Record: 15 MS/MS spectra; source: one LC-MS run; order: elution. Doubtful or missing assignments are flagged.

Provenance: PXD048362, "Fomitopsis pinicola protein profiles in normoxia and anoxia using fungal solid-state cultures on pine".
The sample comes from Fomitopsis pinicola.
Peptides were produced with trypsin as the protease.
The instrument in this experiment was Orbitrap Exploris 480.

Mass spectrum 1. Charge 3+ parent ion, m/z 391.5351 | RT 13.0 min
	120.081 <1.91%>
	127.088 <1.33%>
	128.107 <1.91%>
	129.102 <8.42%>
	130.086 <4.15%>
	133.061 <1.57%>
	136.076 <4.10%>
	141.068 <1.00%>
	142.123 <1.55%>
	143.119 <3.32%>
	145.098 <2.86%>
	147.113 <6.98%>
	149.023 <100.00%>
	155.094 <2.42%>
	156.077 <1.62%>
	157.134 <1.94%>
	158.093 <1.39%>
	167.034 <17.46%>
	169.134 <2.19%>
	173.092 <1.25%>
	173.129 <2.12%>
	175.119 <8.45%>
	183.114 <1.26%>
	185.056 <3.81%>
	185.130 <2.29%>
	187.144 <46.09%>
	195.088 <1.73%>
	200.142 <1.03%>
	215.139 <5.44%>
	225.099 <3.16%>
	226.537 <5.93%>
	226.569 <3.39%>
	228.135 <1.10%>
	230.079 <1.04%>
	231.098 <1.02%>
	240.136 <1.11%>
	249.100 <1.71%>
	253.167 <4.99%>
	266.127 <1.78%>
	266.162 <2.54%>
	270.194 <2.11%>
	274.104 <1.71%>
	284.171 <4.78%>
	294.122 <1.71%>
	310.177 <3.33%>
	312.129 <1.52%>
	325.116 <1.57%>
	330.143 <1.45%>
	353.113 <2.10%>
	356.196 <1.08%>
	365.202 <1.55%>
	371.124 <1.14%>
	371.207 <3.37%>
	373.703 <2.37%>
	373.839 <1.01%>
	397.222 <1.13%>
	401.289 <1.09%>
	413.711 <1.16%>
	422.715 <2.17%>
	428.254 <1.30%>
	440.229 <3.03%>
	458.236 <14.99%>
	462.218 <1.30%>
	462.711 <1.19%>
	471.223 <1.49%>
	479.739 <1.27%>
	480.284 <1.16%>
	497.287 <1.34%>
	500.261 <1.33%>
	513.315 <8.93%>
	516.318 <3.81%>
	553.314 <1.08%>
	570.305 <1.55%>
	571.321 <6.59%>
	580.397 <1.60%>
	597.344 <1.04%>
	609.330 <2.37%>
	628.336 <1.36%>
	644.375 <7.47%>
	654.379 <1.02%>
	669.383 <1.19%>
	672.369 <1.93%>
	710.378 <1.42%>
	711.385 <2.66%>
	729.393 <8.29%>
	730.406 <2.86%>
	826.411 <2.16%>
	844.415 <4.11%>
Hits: unknown

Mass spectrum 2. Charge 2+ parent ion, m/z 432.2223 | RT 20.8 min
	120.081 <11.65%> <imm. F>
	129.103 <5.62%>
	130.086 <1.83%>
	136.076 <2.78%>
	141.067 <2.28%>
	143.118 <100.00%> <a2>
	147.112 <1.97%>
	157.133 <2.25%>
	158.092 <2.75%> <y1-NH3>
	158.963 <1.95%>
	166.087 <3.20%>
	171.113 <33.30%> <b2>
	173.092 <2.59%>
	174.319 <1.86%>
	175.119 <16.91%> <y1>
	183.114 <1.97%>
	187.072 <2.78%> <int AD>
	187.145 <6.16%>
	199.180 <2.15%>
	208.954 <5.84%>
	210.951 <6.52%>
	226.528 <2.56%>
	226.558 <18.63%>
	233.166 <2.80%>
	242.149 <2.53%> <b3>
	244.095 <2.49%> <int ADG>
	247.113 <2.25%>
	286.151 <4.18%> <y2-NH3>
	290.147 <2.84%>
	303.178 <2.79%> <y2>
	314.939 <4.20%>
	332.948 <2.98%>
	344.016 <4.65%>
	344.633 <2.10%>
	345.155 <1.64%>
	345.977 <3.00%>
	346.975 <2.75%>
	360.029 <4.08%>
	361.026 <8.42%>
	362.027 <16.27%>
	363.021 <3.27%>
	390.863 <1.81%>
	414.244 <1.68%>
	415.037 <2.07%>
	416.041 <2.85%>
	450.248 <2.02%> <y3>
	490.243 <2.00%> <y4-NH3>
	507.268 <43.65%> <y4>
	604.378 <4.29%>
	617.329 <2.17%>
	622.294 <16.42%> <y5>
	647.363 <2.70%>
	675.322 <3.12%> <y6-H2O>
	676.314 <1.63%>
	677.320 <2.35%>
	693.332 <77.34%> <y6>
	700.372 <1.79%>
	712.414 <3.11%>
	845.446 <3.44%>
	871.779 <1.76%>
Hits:
- AVADGFQR, 0.95
Molecular formula: C37H58N12O12
Mass error: +0.4 ppm
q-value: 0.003

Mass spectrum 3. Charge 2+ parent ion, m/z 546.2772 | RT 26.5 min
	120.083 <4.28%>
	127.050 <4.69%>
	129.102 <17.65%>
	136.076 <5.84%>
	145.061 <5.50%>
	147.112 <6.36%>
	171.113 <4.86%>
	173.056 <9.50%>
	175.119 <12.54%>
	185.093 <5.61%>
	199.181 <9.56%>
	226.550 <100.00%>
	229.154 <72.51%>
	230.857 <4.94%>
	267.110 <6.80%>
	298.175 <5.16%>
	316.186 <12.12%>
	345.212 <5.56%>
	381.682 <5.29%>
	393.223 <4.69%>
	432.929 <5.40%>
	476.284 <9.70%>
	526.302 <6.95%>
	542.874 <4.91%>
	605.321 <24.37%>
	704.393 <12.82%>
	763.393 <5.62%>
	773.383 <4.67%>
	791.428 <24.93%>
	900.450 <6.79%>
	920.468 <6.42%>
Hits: no confident match
Some peaks fit a peptide that may have been co-isolated: DGESVELSTR (2+, m/z 546.76): b2 173.056, y1 175.119, y4 476.284, y5 605.321, y6 704.393, y7 791.428, y8 920.468

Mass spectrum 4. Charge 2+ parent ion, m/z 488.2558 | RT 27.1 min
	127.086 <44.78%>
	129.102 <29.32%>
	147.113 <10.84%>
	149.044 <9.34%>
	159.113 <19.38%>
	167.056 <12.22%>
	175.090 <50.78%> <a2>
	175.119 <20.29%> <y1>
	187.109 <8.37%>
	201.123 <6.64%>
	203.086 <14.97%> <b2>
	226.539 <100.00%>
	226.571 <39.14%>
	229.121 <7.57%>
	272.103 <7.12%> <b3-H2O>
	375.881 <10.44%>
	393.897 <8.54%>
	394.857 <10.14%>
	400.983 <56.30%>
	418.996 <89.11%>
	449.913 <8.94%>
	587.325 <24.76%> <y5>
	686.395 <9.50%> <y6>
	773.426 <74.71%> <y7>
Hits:
- AMSVNNLAR, 0.90
Molecular formula: C39H70N14O13S
Mass error: +0.3 ppm
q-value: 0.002

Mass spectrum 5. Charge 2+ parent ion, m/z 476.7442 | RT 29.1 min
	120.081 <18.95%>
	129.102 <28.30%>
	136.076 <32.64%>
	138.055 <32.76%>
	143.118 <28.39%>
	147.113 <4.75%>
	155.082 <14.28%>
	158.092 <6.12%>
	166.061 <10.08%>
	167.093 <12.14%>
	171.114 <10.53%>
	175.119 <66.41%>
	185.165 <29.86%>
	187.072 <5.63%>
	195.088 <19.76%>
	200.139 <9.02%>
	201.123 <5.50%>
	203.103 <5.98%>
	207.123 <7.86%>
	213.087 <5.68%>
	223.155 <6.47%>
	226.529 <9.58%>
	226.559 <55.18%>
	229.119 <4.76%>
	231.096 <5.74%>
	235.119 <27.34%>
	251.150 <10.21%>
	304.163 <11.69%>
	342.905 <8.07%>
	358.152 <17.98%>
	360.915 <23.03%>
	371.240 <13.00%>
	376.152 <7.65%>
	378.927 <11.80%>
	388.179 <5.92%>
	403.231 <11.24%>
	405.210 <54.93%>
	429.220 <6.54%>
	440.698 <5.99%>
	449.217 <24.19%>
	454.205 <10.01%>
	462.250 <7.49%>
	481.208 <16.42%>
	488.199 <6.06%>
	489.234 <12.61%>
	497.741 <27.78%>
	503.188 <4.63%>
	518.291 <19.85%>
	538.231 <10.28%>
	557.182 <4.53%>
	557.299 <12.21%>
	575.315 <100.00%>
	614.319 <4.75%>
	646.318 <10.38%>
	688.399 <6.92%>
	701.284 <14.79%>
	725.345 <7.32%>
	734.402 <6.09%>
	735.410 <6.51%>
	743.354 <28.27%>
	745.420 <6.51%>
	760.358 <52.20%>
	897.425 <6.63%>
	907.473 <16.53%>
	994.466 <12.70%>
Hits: no reliable match

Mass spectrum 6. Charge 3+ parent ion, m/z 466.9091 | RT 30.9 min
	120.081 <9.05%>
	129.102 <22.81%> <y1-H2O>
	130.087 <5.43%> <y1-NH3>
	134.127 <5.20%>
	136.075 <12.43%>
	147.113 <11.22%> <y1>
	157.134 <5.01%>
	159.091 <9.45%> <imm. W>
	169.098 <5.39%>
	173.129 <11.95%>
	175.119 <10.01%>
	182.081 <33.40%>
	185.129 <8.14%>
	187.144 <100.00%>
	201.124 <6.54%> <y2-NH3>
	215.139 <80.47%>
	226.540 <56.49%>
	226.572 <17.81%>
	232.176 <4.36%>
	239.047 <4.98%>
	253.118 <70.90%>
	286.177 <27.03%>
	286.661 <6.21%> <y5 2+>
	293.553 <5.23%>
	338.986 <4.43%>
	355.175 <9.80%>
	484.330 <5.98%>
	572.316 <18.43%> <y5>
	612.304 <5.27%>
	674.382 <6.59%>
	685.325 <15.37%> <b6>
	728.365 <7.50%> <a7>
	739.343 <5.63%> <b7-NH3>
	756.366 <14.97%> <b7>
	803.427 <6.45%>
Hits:
- NRLEDGAAPAWAK, 0.90
Molecular formula: C61H95N19O19
Mass error: +0.2 ppm
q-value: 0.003

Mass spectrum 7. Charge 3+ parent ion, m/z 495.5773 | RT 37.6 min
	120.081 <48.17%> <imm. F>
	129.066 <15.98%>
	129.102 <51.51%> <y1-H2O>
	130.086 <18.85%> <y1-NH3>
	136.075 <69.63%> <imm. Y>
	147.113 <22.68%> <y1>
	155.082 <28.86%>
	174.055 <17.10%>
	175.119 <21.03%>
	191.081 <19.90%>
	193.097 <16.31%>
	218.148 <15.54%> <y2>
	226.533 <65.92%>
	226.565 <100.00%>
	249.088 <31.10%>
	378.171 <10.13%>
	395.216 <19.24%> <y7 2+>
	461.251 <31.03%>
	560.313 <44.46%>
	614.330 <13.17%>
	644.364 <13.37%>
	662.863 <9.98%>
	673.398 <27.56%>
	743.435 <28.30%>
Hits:
- QAGYFEHASYLAK, 0.85
- other, 0.15
Molecular formula: C69H97N17O20
Mass error: +0.3 ppm
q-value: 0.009

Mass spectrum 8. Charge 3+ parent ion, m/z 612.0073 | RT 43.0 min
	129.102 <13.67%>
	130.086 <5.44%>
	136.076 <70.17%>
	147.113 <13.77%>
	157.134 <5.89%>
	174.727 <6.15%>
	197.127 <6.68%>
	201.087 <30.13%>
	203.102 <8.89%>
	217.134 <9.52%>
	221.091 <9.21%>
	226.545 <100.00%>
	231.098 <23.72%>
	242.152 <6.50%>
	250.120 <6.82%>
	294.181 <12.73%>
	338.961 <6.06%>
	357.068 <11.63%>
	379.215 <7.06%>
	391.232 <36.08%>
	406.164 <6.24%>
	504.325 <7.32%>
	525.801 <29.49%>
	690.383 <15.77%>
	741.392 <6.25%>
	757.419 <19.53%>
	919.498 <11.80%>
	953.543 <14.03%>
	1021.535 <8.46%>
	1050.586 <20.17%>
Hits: no confident match

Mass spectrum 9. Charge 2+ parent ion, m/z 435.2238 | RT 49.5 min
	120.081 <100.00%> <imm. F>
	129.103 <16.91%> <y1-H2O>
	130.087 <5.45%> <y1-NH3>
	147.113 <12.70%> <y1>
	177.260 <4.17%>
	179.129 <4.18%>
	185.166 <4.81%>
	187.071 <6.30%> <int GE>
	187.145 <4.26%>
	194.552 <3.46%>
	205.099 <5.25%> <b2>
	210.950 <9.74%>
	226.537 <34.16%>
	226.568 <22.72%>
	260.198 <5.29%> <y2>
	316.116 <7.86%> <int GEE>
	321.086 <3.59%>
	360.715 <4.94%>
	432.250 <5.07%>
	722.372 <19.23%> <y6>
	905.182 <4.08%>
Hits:
- FGEEFIK, 0.75
- other, 0.25

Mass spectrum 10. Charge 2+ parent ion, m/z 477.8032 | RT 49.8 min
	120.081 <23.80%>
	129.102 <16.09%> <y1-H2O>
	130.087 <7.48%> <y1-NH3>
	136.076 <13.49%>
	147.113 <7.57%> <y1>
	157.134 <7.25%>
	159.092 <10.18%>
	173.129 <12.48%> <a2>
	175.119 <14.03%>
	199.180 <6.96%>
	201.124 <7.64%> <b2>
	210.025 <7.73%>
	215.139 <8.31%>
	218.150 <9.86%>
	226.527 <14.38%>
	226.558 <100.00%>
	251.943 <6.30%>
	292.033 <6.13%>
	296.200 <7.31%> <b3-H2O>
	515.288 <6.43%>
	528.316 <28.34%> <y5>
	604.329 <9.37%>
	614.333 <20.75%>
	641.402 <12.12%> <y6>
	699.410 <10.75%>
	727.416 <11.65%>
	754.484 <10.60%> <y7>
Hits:
- VTILPNGLK, 0.95
Molecular formula: C44H79N11O12
Mass error: +0.9 ppm
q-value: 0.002

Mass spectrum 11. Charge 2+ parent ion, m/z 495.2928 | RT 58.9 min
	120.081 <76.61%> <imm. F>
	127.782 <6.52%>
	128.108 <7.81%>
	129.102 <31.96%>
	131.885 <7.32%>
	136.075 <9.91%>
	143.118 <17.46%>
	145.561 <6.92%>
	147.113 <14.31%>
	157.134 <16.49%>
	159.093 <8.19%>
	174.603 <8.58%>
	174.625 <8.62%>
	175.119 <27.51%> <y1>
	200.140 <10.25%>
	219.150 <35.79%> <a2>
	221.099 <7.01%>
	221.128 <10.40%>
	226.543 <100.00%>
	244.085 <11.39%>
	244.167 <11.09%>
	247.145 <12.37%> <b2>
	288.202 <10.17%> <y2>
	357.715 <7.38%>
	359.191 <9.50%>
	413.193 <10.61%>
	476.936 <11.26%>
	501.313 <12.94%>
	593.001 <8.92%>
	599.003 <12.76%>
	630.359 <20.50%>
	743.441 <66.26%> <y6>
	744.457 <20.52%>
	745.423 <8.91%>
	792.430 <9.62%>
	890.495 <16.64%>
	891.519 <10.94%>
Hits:
- VFVNELLR, 0.65
- other, 0.35

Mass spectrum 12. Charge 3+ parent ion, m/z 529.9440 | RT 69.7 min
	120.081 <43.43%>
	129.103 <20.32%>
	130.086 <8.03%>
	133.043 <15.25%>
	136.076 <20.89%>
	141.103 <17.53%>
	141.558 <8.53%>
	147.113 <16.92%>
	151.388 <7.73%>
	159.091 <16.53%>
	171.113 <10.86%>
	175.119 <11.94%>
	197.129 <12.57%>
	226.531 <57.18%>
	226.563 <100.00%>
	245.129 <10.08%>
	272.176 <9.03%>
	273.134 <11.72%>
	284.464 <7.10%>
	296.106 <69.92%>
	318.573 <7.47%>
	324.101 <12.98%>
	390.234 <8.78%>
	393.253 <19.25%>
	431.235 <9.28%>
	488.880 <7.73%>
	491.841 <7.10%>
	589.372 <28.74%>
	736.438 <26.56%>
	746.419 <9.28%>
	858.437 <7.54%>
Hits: not identified

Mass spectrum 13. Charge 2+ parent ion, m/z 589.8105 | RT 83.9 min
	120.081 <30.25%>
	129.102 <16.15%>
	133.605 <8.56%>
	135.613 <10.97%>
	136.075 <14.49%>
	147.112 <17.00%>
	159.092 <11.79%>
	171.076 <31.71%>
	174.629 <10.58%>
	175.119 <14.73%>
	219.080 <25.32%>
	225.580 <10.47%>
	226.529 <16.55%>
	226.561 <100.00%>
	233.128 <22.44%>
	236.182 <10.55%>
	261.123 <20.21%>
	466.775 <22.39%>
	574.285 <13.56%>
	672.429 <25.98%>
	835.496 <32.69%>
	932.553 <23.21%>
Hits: unknown

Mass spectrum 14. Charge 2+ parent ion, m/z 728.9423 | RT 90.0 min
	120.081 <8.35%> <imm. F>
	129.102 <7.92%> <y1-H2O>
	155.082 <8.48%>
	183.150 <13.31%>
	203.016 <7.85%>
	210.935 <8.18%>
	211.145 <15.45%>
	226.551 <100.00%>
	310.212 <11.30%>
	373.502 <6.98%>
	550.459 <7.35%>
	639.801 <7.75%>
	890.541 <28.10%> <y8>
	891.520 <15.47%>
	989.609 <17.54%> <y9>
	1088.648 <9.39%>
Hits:
- GTPLVVPVFLSTVK, 0.60
- other, 0.40

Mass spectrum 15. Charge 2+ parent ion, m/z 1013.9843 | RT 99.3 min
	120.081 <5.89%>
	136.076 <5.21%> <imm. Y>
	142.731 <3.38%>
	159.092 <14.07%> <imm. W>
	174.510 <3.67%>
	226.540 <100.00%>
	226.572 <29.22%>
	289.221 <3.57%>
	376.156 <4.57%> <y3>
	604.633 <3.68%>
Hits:
- YGTSSLSEELVETIAAWGN, 0.60
- other, 0.40